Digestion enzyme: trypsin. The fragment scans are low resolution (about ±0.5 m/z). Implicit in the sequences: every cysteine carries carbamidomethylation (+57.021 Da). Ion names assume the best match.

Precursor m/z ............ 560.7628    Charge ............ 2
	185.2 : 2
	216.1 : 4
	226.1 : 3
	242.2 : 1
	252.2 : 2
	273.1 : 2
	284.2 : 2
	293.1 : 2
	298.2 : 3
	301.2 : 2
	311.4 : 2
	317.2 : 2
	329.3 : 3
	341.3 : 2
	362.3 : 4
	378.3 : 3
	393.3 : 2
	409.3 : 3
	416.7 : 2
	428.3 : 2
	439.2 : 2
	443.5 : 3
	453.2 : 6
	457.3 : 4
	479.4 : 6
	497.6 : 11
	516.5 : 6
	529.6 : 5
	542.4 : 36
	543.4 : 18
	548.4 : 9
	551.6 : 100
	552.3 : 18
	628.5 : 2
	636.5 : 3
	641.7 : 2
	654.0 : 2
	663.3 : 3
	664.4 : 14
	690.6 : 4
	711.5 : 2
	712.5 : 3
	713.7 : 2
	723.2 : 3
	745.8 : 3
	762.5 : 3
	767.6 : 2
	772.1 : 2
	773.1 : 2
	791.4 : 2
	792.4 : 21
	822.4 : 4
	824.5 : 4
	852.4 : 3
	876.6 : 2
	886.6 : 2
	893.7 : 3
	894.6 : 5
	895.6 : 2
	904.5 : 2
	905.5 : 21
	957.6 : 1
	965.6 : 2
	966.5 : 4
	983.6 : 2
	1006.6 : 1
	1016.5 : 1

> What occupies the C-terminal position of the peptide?
Lysine, written K.

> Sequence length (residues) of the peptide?
It contains 9 residues.

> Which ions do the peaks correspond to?
216.1: b2, 284.2: y2, 329.3: b3, 341.3: y3, 457.3: b4, 551.6: precursor-H2O++, 664.4: y5, 792.4: y6, 905.5: y7, 966.5: b8

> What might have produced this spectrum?
NTLQYCGEK(+8.01) (confidence 99%)

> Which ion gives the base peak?
The peak at m/z 551.6 is assigned to precursor-H2O++, which represents the whole peptide after loss of water.

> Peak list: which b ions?
b2, b3, b4 and b8.

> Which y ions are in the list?
y2, y3, y5, y6 and y7.